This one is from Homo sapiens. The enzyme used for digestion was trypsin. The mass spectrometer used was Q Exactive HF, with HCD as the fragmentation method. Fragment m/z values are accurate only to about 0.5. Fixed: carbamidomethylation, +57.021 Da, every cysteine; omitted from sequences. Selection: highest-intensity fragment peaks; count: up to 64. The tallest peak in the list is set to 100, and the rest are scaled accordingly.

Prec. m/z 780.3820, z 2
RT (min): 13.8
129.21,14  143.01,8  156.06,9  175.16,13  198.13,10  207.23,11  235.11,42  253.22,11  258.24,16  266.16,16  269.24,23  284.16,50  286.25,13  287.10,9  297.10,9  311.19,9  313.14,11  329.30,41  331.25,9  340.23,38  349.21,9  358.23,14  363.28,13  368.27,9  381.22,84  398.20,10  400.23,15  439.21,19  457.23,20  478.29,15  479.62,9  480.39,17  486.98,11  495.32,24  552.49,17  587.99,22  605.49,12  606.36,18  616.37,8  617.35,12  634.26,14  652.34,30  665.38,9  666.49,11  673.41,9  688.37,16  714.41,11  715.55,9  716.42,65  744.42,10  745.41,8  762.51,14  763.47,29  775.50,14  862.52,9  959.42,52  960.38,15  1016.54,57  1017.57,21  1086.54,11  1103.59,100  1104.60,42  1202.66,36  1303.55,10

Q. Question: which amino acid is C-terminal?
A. It is arginine (R).

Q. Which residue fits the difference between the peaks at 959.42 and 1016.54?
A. The two peaks differ by 57.12; this matches glycine (G), residue mass 57.02.

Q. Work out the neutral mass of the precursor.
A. Using (m/z − 1.00728) × 2, the mass is 1558.749 Da.

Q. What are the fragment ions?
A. 175.16: y1 +R, 329.30: y3 +PG, 617.35: y5 +CK, 688.37: y6 +A, 775.50: y7 +S, 862.52: y8 +S, 959.42: y9 +P, 480.39: y9++, 1016.54: y10 +G, 1103.59: y11 +S, 552.49: y11++, 1202.66: y12 +V, 1303.55: y13 +T, 652.34: y13++, 143.01: b2 +AA, 358.23: b5 +GGT, 311.19: y3-H2O, 340.23: b5-H2O, 439.21: b6-H2O or y4-H2O, 457.23: b6 or y4, 960.38: y9 13C, 1017.57: y10 13C, 1104.60: y11 13C

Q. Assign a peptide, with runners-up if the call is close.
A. AAGGTVSGPSSACKPGR [very high]

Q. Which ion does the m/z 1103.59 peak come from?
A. The peak at m/z 1103.59 is y11: the last 11 residues (SGPSSACKPGR), charge 1+.

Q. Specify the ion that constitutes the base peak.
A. At m/z 1103.59 the ion is y11, which denotes the last 11 residues (SGPSSACKPGR), charge 1+.